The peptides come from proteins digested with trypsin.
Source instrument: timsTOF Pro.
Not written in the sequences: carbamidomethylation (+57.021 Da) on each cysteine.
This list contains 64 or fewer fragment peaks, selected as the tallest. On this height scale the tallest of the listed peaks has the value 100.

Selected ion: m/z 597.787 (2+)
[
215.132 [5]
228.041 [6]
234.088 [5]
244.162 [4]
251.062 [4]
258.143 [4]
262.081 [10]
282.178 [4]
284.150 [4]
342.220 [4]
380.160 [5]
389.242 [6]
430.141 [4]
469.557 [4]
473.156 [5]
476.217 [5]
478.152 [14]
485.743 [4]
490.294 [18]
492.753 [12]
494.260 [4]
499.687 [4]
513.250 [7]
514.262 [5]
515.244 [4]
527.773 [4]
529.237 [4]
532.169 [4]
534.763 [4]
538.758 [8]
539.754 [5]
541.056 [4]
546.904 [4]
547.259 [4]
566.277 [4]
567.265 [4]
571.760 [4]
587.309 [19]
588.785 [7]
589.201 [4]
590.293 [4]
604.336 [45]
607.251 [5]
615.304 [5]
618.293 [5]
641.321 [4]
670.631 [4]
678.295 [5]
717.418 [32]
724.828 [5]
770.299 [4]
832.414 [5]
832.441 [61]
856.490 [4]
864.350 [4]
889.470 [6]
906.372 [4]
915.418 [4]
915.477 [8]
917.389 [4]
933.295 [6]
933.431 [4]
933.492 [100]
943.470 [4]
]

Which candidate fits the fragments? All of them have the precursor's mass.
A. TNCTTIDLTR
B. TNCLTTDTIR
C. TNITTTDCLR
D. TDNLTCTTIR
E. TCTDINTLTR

E; TCTDINTLTR. Match counts for b and y ions: 1 for A, 1 for B, 1 for C, 2 for D and 8 for E.

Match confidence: very high, 99%
Fragment matches: a2 = 234.088; b2 = 262.081; y3 = 389.242; b4 = 478.152; y4 = 490.294; y9-NH3^2+ = 538.758; y9^2+ = 547.259; y5-NH3 = 587.309; precursor-H2O^2+ = 588.785; y5 = 604.336; y6 = 717.418; y7 = 832.441; y8-H2O = 915.477; y8 = 933.492